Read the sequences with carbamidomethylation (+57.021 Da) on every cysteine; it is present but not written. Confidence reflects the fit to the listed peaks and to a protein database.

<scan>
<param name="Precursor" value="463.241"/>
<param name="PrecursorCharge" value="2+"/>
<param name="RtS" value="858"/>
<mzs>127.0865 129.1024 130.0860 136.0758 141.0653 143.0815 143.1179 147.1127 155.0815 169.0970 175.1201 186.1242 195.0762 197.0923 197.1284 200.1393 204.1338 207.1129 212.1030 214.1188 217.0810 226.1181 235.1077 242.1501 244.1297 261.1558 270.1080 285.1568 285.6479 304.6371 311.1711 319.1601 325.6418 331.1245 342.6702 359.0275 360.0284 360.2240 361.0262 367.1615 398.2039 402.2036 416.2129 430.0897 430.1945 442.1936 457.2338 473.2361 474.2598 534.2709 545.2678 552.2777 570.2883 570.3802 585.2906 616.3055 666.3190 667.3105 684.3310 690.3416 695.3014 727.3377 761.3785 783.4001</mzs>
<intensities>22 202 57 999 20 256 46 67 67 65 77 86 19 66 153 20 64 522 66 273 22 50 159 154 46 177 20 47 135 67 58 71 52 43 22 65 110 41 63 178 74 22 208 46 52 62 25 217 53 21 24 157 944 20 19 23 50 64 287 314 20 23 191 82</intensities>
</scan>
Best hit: AAVNPGPDGK
Conf.: very high, 99%
Competing matches: none
Modified residues: none
Molecular formula: C39H64N12O14
Theoretical neutral mass: 924.4665 Da
Backbone bonds with an ion: 8 of 9
Source protein: Beta-crystallin B1 (CRYBB1, P07318)
Residues: 12-21
Precursor neutral mass: 924.467 Da
Specificity: one end was not made by the enzyme
Residues the ladder does not order: none
Assignments: y1 = 147.1127; y2 = 204.1338; y3 = 319.1601; y4 = 416.2129; y5 = 473.2361; y6 = 570.2883; y6 2+ = 285.6479; y7 = 684.3310; y7 2+ = 342.6702; y8 = 783.4001; b2 = 143.0815; b3 = 242.1501; y1-H2O = 129.1024; y1-NH3 = 130.0860; y2-H2O = 186.1242; y4-H2O = 398.2039; y6-H2O = 552.2777; y7-H2O = 666.3190; y7-NH3 = 667.3105; int(GPD) = 270.1080; int(AVN) = 285.1568; int(VNP) = 311.1711; int(PGPD) = 367.1615

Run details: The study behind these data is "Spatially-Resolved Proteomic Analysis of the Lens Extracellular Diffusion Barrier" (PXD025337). The material is from Bos taurus. Experimental condition: material: lens cortex (laser capture microdissected). Peptides were generated by digestion with trypsin. Fragmentation was carried out by HCD, with Q Exactive Plus as the instrument.